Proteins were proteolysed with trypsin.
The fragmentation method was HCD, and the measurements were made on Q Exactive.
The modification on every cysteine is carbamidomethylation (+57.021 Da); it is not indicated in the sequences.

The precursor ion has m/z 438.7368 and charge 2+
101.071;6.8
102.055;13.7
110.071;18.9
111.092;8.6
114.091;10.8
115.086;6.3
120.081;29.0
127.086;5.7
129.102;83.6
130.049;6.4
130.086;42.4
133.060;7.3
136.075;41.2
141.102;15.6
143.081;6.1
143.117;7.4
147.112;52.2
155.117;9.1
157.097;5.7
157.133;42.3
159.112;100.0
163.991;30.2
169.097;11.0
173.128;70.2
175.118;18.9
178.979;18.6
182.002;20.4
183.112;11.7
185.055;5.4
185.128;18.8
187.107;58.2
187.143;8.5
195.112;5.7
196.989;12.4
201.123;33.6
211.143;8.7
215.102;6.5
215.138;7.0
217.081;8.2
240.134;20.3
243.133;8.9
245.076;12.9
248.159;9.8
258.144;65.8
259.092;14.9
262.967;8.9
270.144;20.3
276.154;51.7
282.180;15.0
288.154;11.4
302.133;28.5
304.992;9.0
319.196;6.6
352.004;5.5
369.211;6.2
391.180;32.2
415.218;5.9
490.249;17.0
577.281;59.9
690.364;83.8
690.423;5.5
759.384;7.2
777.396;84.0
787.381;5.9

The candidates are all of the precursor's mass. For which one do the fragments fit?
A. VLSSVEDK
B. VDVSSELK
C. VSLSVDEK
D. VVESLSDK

The answer is C, VSLSVDEK. Matches among the b and y ions: 5 for A, 3 for B, 8 for C and 3 for D.

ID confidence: 99%
Annotation: imm E = 102.055; y_1-H2O = 129.102; y_1-NH3 = 130.086; y_1 = 147.112; a_2 = 159.112; b_2-H2O = 169.097; int. SL-CO = 173.128; int. SL-H2O = 183.112; b_2 = 187.107; int. SL = 201.123; int. VD = 215.102; int. DE-CO = 217.081; int. DE = 245.076; y_2-H2O = 258.144; int. SLS-H2O = 270.144; y_2 = 276.154; b_3-H2O = 282.180; int. SLS = 288.154; int. SVD = 302.133; b_4-H2O = 369.211; y_3 = 391.180; int. LSVD = 415.218; y_4 = 490.249; y_5 = 577.281; y_6 = 690.364; y_7-H2O = 759.384; y_7 = 777.396